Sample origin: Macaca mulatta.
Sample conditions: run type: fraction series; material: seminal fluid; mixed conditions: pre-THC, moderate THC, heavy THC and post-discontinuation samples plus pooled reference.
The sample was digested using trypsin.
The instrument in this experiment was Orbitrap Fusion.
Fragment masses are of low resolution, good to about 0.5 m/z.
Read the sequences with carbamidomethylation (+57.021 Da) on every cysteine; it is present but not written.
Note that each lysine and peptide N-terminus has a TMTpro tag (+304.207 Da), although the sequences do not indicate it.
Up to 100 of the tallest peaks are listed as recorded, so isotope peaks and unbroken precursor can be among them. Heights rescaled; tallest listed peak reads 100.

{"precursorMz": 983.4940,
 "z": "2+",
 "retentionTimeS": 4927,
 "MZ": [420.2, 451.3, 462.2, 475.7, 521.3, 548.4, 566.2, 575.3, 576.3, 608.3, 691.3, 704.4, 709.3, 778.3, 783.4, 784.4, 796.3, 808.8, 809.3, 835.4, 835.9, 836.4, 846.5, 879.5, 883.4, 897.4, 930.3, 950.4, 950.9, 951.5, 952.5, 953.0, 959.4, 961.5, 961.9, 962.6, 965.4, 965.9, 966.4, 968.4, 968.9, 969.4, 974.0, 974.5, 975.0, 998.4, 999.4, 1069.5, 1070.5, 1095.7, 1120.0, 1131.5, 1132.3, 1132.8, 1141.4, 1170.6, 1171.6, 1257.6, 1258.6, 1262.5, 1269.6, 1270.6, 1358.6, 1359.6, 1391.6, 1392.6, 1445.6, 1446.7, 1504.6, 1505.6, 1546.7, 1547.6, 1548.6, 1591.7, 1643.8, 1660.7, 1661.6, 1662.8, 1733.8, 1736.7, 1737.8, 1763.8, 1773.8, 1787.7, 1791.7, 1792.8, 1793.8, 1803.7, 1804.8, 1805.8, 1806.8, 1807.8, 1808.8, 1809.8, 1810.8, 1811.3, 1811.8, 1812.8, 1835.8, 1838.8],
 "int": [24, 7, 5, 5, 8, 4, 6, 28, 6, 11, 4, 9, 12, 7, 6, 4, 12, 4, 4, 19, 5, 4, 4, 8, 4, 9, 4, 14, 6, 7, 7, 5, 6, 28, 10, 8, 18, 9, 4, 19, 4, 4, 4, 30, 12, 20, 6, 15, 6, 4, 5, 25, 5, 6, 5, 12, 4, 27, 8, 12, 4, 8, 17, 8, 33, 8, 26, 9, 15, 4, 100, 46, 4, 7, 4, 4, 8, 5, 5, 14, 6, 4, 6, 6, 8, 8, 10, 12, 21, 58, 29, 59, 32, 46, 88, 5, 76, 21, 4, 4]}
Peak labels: y4 at 462.2, y5 at 575.3, y6 at 704.4, y7 at 835.4, y8 at 998.4, y9 at 1069.5, y10 at 1170.6, y11 at 1257.6, y12 at 1358.6, y13 at 1445.6, y14 at 1546.7, b1 at 420.2, b2 at 521.3, b3 at 608.3, b4 at 709.3, b5 at 796.3, b6 at 897.4, b7 at 968.4, b8 at 1131.5, b9 at 1262.5, b10 at 1391.6, b11 at 1504.6, b12 at 1591.7, b14 at 1791.7, b4-H2O at 691.3, b5-H2O at 778.3, b6-H2O at 879.5, b7-H2O at 950.4, b13-H2O at 1660.7, b14-H2O at 1773.8, a14 at 1763.8, parent-H2O^2 at 974.5, y5 M+1 at 576.3, y8 M+1 at 999.4, y9 M+1 at 1070.5, b8 M+1 at 1132.3, y10 M+1 at 1171.6, y11 M+1 at 1258.6, y12 M+1 at 1359.6, b10 M+1 at 1392.6, y13 M+1 at 1446.7, b11 M+1 at 1505.6, y14 M+1 at 1547.6, b14 M+1 at 1792.8
ID: DTSTSTAYMELSSLR 99%
Chemical formula: C76[13C]7H137N19[15N]2O31S | Monoisotopic mass: 1964.9686 Da | Precursor error: +2.5 ppm | Explained intensity: 47% | Observed mass: 1964.973 Da | Order taken from the database: S13-L14